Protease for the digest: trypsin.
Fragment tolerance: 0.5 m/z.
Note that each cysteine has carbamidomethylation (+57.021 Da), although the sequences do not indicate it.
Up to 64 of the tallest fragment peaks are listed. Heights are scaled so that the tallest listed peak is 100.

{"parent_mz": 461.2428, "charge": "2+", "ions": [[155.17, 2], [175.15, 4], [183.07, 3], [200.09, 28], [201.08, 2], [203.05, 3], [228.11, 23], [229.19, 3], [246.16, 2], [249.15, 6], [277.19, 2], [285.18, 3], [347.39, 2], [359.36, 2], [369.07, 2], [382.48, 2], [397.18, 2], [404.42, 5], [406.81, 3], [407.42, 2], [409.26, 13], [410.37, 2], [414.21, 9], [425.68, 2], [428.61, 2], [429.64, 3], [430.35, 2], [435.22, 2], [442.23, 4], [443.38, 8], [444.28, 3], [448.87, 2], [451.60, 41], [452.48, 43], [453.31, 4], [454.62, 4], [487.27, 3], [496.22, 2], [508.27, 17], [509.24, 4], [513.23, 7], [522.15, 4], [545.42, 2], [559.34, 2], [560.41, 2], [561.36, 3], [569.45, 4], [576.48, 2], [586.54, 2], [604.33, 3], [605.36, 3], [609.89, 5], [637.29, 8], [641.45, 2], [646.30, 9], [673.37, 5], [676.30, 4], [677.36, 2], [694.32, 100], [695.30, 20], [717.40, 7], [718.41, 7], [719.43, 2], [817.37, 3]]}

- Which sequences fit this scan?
  NLGEVYAR, 99%

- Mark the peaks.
  - 175.15: y1
- 200.09: a2
- 228.11: b2
- 246.16: y2
- 285.18: b3
- 397.18: b4-NH3
- 409.26: y3
- 410.37: y3 M+1
- 414.21: b4
- 452.48: precursor-H2O^2
- 508.27: y4
- 509.24: y4 M+1
- 513.23: b5
- 637.29: y5
- 694.32: y6
- 695.30: y6 M+1

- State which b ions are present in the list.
  b2, b3, b4 and b5.

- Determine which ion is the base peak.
  The signal at m/z 694.32 is annotated y6: the last 6 residues (GEVYAR), charge 1+.

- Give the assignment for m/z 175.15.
  Identity of m/z 175.15: y1 - the last residue (R), charge 1+.